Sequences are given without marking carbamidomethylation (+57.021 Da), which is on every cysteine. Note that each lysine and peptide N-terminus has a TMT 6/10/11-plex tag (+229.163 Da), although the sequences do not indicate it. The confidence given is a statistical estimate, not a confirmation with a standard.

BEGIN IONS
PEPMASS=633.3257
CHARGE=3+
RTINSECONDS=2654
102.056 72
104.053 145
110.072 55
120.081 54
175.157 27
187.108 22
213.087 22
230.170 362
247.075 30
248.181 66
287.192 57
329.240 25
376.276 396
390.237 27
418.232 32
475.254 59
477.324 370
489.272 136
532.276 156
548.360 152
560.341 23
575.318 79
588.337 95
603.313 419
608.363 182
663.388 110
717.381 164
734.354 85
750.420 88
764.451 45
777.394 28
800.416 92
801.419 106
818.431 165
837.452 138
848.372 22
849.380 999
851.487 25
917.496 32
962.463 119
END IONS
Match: GMGGAMDLVSSDATK (firm, 99%)
Modifications: only the fixed ones; Formula: C73[13C]8H138N18[15N]2O27S2; Theoretical neutral mass: 1896.9691 Da; Error: -7.3 ppm; Cleavages seen: 14 of 14; Source protein: Succinyl-CoA:3-ketoacid-coenzyme A transferase (oxct1b, Q08CC2); Protein positions: 430-444; Organism: Danio rerio; Measured neutral mass: 1896.955 Da; Order not fixed by the main ion series: none
Identified fragments: 104.053 (M immonium), 187.108 (VS internal), 230.170 (cleaved tag), 247.075 (MD internal), 287.192 (b1), 376.276 (y1), 390.237 (a2), 418.232 (b2), 475.254 (b3), 477.324 (y2), 532.276 (b4), 548.360 (y3), 575.318 (a5), 603.313 (b5), 663.388 (y4), 734.354 (b6), 750.420 (y5), 837.452 (y6), 849.380 (b7), 962.463 (b8)
Probable second peptide in the scan: VCVETVESGVMTK (3+, m/z 633.01): 489.272 (b2), 588.337 (b3), 608.363 (y3), 717.381 (b4), 764.451 (y5), 818.431 (b5), 851.487 (y6), 917.496 (b6)

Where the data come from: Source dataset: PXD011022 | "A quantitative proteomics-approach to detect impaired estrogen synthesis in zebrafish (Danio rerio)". The sample was taken from Danio rerio. The sample: material: liver; time: 21 days exposure. Enzyme used for proteolysis: trypsin. Data acquired on Q Exactive.